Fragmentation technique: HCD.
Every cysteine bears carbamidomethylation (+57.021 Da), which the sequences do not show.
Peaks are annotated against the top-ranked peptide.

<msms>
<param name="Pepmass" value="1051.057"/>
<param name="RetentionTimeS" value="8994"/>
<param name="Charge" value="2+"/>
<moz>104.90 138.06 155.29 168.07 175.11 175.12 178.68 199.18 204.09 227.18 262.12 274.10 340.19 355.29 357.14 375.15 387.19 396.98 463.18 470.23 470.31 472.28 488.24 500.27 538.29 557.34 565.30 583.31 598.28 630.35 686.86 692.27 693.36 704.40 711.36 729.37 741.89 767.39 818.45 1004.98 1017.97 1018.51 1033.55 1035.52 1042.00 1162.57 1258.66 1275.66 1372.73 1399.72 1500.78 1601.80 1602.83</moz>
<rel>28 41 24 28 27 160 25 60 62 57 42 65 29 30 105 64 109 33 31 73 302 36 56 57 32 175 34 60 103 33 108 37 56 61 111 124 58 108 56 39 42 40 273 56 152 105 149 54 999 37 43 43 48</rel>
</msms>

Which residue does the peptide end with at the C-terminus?
That is arginine (R).

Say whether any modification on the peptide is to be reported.
No reportable modification.

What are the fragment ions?
y(1)	175.12
y(4)	470.31
y(5)	557.34
y(6)	704.40
y(7)	818.45
y(9)	1033.55
y(10)	1162.57
y(11)	1275.66
y(12)	1372.73
y(12)++	686.86
y(13)	1500.78
y(14)	1601.80
b(2)	227.18
b(5)	500.27
b(7)	729.37
y(11)-NH3	1258.66
y(13)-H2O++	741.89
b(6)-H2O	583.31
b(7)-H2O	711.36
a(2)	199.18
a(5)	472.28
NF internal	262.12
SDA internal	274.10
PLE internal	340.19
SDAT internal	375.15
LSDA internal	387.19

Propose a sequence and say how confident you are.
ILSDATQPLESQNFSPVVR - confident, 99%